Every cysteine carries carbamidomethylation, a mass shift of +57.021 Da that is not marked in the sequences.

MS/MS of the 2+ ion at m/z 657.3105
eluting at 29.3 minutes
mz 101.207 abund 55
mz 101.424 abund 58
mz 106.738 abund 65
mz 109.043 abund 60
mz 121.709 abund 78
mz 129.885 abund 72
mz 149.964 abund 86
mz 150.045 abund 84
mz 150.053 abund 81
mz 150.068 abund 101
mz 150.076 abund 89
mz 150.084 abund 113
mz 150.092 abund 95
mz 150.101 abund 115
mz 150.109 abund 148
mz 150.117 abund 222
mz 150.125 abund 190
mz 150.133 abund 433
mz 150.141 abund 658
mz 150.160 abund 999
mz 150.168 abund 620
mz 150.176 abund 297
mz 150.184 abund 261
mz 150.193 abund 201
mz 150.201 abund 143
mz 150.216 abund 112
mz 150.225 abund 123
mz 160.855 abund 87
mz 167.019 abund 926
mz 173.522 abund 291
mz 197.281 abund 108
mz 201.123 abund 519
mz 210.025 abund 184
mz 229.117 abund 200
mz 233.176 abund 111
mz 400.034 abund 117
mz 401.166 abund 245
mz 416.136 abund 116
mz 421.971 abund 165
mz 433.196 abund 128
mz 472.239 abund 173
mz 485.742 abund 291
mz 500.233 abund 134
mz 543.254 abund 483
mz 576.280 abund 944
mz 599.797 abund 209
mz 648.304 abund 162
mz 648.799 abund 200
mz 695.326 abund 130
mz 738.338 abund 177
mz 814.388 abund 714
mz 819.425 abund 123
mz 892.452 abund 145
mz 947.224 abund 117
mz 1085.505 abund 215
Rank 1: DLDGVTHPMNSK
Match confidence: very strong
Modifications: none
Formula: C54H88N16O20S
Precursor error: -1.3 ppm
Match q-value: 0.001
Organism: Equus caballus
Precursor neutral mass: 1312.606 Da
Order not shown by the fragments: T6-H7, P8-K12
Fragment annotation:
ion	m/z
y5	576.280
y7	814.388
y9(2+)	485.742
y10	1085.505
y10(2+)	543.254
y11(2+)	599.797
b2	229.117
b4	401.166
b5	500.233
b7	738.338
y6-18	695.326
a2	201.123
a5	472.239
p-18(2+)	648.304
p-17(2+)	648.799

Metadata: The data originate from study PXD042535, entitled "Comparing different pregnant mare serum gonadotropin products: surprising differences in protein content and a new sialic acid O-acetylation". Species sampled: Equus caballus. Sample details: material: pregnant mare serum gonadotropin product; product: company C. The digesting enzyme was trypsin. For these measurements the instrument was Q Exactive.